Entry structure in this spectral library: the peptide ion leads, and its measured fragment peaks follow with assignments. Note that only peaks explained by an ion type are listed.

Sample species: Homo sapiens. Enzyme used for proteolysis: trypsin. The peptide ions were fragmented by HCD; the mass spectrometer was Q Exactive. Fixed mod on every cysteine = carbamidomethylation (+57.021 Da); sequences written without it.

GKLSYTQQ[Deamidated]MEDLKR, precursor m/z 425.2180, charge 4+
<pre>
m/z 101.071 intensiteit 195 [imm. Q]
m/z 102.055 intensiteit 150 [imm. E]
m/z 104.053 intensiteit 257 [imm. M]
m/z 136.075 intensiteit 999 [imm. Y]
m/z 175.119 intensiteit 529 [y(1)]
m/z 186.123 intensiteit 199 [b(2)]
m/z 208.652 intensiteit 505 [y(3)(2+)]
m/z 212.103 intensiteit 118 [internal TQ-H2O]
m/z 230.113 intensiteit 128 [internal TQ]
m/z 281.197 intensiteit 171 [b(3)-H2O]
m/z 303.213 intensiteit 362 [y(2)]
m/z 321.681 intensiteit 200 [y(5)-H2O(2+)]
m/z 386.239 intensiteit 167 [b(4)]
m/z 396.206 intensiteit 280 [y(6)(2+)]
m/z 416.297 intensiteit 433 [y(3)]
m/z 451.723 intensiteit 488 [y(7)-H2O(2+)]
m/z 460.727 intensiteit 120 [y(7)(2+)]
m/z 515.752 intensiteit 328 [y(8)-H2O(2+)]
m/z 516.245 intensiteit 662 [y(8)-NH3(2+)]
m/z 531.325 intensiteit 496 [y(4)]
m/z 549.301 intensiteit 206 [b(5)]
m/z 642.354 intensiteit 132 [y(5)-H2O]
m/z 660.365 intensiteit 691 [y(5)]
m/z 791.405 intensiteit 377 [y(6)]
m/z 920.448 intensiteit 157 [y(7)]
</pre>
ID confidence: secure